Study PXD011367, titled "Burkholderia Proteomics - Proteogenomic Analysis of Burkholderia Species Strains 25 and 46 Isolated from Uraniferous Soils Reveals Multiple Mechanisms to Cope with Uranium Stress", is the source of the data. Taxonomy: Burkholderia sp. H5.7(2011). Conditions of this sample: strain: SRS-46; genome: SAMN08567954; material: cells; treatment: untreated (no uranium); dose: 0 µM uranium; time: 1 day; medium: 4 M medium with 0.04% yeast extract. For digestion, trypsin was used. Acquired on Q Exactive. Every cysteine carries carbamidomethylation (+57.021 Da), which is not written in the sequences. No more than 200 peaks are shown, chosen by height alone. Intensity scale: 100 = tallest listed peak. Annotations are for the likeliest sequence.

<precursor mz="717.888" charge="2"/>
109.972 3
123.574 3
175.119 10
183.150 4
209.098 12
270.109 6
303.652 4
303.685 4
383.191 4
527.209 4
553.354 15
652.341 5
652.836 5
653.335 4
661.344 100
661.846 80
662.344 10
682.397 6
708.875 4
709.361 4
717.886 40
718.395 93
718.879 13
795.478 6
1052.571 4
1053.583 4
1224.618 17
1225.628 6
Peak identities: {"175.119": "y1+", "183.150": "a2+", "270.109": "internal PGD", "383.191": "b4+", "527.209": "internal PGDQE", "553.354": "y4+", "652.341": "y11-H2O++", "661.344": "y11++", "661.846": "y11++ 13C", "662.344": "y11++ 13C2", "682.397": "y5+", "708.875": "parent-H2O++", "717.886": "parent++", "795.478": "y6+", "1052.571": "y8+", "1053.583": "y8+ 13C", "1224.618": "y10+", "1225.628": "y10+ 13C"}
Top hit: IPGDQEIEHKIR
Confidence: 0.99
Other candidates: n/a
Chemical formula: C62H103N19O20
Backbone bonds with an ion: 7 of 11
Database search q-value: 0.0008
Neutral mass: 1433.761 Da